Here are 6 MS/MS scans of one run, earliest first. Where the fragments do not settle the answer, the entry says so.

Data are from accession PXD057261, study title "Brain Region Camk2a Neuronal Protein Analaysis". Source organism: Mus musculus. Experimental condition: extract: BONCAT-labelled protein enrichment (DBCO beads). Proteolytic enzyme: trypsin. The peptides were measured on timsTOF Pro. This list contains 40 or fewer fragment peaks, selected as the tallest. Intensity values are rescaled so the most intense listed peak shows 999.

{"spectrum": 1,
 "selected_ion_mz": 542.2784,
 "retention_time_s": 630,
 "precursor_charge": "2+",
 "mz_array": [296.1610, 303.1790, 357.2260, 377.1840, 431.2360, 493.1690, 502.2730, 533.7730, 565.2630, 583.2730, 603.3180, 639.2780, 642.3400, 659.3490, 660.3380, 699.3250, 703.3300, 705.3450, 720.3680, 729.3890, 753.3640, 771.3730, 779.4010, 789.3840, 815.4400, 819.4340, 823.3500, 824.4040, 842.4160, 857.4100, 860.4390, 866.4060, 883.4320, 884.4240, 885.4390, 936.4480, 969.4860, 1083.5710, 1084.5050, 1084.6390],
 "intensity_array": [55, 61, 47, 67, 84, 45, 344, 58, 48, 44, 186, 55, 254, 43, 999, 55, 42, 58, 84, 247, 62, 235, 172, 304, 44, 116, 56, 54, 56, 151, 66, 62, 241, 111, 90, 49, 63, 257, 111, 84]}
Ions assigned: none
Leading candidate: unassigned

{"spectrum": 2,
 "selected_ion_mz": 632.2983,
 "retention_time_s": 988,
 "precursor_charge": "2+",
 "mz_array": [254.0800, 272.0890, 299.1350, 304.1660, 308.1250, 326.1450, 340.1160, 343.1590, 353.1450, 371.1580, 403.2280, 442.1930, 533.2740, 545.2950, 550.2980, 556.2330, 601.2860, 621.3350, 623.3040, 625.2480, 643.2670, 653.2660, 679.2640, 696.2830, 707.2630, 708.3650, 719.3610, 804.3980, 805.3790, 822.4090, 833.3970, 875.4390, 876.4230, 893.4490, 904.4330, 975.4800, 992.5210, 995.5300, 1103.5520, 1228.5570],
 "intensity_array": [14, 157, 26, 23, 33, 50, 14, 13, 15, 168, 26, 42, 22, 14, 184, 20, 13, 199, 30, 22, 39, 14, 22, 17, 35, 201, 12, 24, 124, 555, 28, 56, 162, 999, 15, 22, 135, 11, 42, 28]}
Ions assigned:
mz,ion
304.1660,y2
403.2280,y3
550.2980,y4
621.3350,y5
708.3650,y6
822.4090,y7
893.4490,y8
992.5210,y9
272.0890,b2
371.1580,b3
442.1930,b4
556.2330,b5
643.2670,b6
533.2740,y4-NH3
804.3980,y7-H2O
805.3790,y7-NH3
875.4390,y8-H2O
876.4230,y8-NH3
975.4800,y9-NH3
1103.5520,y10-NH3
254.0800,b2-H2O
353.1450,b3-H2O
625.2480,b6-H2O
696.2830,b7-H2O
343.1590,a3
623.3040,p-H2O 2+
Leading candidate: (fo)-DQVANSAFVER (very likely)

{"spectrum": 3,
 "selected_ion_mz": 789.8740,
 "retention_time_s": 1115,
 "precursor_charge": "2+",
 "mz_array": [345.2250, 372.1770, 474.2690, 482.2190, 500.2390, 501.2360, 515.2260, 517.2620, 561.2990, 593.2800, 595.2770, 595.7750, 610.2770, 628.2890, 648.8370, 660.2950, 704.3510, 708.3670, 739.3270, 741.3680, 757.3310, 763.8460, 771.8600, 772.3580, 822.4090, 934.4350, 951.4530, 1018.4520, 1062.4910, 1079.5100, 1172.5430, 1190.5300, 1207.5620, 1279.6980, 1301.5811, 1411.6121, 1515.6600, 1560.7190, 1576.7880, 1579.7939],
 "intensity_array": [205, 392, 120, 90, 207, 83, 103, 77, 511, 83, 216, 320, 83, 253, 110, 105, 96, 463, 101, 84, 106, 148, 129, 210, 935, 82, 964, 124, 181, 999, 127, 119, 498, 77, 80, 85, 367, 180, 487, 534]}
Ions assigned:
mz,ion
345.2250,y3
474.2690,y4
561.2990,y5
708.3670,y6
822.4090,y7
951.4530,y8
1079.5100,y9
1207.5620,y10
372.1770,b3
500.2390,b4
628.2890,b5
757.3310,b6
1018.4520,b8
934.4350,y8-NH3
1062.4910,y9-NH3
1190.5300,y10-NH3
595.2770,y10-H2O 2+
595.7750,y10-NH3 2+
660.2950,y11-NH3 2+
482.2190,b4-H2O
610.2770,b5-H2O
739.3270,b6-H2O
Leading candidate: (fo)-TLEQQENFSEVAR (very likely)

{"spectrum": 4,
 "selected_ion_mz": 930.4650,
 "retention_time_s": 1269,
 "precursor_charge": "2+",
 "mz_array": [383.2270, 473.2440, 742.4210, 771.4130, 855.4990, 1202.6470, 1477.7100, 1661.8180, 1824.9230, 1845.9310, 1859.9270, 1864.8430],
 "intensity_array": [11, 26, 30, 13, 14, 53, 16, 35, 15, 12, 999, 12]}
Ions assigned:
mz,ion
742.4210,y6
855.4990,y7
1202.6470,y10
1477.7100,y12
383.2270,b3
1859.9270,p
Leading candidate: (fo)-QLIC(cam)DPSYIPDRVQK (toss-up)

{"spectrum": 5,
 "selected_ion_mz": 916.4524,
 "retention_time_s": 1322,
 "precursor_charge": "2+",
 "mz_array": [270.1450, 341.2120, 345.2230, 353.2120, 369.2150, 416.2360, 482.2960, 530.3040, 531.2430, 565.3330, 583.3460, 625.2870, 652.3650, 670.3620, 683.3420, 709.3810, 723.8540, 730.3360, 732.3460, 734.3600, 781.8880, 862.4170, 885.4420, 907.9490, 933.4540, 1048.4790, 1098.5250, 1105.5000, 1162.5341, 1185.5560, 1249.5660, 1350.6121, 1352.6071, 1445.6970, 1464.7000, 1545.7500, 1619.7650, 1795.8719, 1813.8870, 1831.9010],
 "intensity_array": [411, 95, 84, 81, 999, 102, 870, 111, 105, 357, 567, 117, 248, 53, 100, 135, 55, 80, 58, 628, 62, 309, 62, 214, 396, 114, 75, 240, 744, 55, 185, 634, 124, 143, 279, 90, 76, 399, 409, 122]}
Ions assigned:
mz,ion
345.2230,y3
530.3040,y5
734.3600,y7
862.4170,y8
933.4540,y9
1048.4790,y10
1105.5000,y11
1162.5341,y12
1249.5660,y13
625.2870,y13 2+
1350.6121,y14
732.3460,y15 2+
781.8880,y16 2+
1619.7650,y17
270.1450,b3
369.2150,b4
482.2960,b5
583.3460,b6
1098.5250,b12
670.3620,y7-CH4SO
1185.5560,y13-CH4SO
1445.6970,y15-H2O
1545.7500,y16-NH3
565.3330,b6-H2O
652.3650,b7-H2O
709.3810,b8-H2O
907.9490,p-NH3 2+
1831.9010,p
Leading candidate: (fo)-AIGVLTSGGDAQGM(ox)NAAVR (very likely)

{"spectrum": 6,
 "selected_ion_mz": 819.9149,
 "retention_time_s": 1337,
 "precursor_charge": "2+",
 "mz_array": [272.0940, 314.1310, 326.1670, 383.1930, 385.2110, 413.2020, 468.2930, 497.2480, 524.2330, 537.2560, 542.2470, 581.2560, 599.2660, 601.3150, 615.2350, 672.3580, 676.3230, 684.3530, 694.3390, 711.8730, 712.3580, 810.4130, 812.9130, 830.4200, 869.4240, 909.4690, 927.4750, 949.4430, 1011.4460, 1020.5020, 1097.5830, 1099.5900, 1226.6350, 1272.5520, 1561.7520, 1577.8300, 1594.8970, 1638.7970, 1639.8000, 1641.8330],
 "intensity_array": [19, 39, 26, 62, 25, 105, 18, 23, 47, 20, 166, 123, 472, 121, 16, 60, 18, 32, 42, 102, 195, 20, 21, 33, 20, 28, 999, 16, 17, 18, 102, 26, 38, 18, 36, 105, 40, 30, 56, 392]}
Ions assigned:
mz,ion
601.3150,y5
672.3580,y6
830.4200,y8
927.4750,y9
1097.5830,y11
1226.6350,y12
711.8730,y14 2+
314.1310,b3
413.2020,b4
542.2470,b5
599.2660,b6
712.3580,b7
909.4690,y9-H2O
524.2330,b5-H2O
581.2560,b6-H2O
694.3390,b7-H2O
1020.5020,b11-H2O
684.3530,a7
383.1930,internal PVEG
Leading candidate: (fo)-TSPVEGLPGTAPDLEK (very likely)